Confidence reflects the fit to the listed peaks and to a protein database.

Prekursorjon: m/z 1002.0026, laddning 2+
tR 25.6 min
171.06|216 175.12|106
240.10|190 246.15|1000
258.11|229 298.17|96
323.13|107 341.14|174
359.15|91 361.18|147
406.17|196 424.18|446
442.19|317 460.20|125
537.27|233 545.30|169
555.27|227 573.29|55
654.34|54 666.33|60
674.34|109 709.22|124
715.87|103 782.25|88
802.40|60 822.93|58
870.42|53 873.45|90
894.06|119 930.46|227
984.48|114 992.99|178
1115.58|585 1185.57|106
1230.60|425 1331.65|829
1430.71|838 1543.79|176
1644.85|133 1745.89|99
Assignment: EQTTIVTDGKQQEAIDAR (0.99)
Molecular formula: C82H139N25O33
Calculated monoisotopic mass: 2001.9967 Da
Precursor mass error: -3.0 ppm
Protein: 60 kDa chaperonin (PTTT1_LOCUS29181, A0A8J9X3L6)
Species: Phaeodactylum tricornutum
Residues whose order the peaks leave open: E1-Q2, G9-K10, A14-I15
Fragment annotation: y1 (175.12), b2-H2O (240.10), y2 (246.15), b2 (258.11), b3-H2O (341.14), b3 (359.15), y3 (361.18), b4-H2O (442.19), b4 (460.20), y5 (545.30), b5-H2O (555.27), b5 (573.29), b6-H2O (654.34), y12^2+ (666.33), y6 (674.34), y13^2+ (715.87), y7 (802.40), y15^2+ (822.93), b8-H2O (870.42), y16^2+ (873.45), y8 (930.46), precursor-H2O^2+ (992.99), y10 (1115.58), y11 (1230.60), y12 (1331.65), y13 (1430.71), y14 (1543.79), y15 (1644.85), y16 (1745.89)

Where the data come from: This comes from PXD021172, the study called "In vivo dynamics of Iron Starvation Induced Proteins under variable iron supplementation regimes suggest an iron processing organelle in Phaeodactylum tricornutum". Sample origin: Phaeodactylum tricornutum. The sample: material: cells. The proteins underwent trypsin digestion. MS instrument: Q Exactive Plus.